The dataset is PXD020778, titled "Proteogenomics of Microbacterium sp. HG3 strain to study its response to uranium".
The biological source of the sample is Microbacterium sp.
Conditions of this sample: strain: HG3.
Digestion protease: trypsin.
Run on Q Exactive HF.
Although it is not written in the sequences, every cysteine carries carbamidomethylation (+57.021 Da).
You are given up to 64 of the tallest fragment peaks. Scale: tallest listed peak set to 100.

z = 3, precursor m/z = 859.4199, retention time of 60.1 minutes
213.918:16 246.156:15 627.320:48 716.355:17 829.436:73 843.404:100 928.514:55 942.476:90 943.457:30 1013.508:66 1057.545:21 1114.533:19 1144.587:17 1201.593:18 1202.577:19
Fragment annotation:
843.404  y7
942.476  y8
829.436  b7
1013.508  y9
928.514  b8
627.320  y5
1057.545  b9
1114.533  y10
1201.593  y11
1144.587  b10
716.355  b6
246.156  y2
Sequence: IREDTTLVESSSGSTAVSEAYFAR (confidence 99%)
Mods: none; Molecular formula: C109H174N30O42; Precursor error: -0.9 ppm; Intensity explained: 89%; Backbone bonds with an ion: 12 of 23; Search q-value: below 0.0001; Measured neutral mass: 2575.238 Da; Residues whose order the peaks leave open: I1-T6, S11-G13, S18-E19, A20-F22, A23-R24